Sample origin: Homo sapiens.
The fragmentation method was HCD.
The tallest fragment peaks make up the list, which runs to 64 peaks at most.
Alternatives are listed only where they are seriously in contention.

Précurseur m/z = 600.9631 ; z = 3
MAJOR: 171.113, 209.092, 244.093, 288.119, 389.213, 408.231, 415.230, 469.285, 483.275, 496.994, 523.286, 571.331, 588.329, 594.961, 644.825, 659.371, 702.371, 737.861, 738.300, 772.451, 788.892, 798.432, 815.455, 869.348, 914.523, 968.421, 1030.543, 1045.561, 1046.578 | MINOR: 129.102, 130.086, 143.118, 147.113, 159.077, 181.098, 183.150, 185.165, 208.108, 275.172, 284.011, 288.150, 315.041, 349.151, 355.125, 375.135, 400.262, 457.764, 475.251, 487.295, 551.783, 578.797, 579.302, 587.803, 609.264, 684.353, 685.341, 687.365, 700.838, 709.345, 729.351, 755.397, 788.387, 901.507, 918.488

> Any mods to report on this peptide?
No.

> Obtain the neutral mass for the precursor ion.
The neutral mass is 1799.867 Da, from (m/z − 1.00728) × 3.

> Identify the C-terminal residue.
Lysine, i.e. K.

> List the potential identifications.
QPTGENEMVIMRPGNK
Confidence: very high, 99%

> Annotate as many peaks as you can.
ion	m/z
y1-H2O	129.102
y1-NH3	130.086
y1	147.113
int. TG	159.077
b2-H2O	208.108
b2-NH3	209.092
int. EN	244.093
int. TGE	288.119
int. MR	288.150
int. NEM	375.135
y7²⁺	408.231
y4	415.230
y8²⁺	457.764
y9²⁺	523.286
y5	571.331
y10-H2O²⁺	578.797
y10-H2O²⁺ isotope	579.302
y10²⁺	587.803
p-H2O³⁺	594.961
b6-H2O	609.264
y11²⁺	644.825
y6-NH3	685.341
y12-NH3²⁺	700.838
y6	702.371
y12²⁺	709.345
y13-NH3²⁺	729.351
y13²⁺	737.861
b7-H2O	738.300
y14²⁺	788.387
y14²⁺ isotope	788.892
y7-NH3	798.432
y7	815.455
b8-H2O	869.348
y8	914.523
b9-H2O	968.421
y9	1045.561

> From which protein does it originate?
Thioredoxin-interacting protein (TXNIP, Q9H3M7), residues 81 to 96.

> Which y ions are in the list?
y1, y4, y5, y6, y7, y8, y9, y10, y11, y12, y13 and y14.

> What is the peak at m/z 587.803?
m/z 587.803 is assigned as y10²⁺, that is, the last 10 residues (EMVIMRPGNK), charge 2+.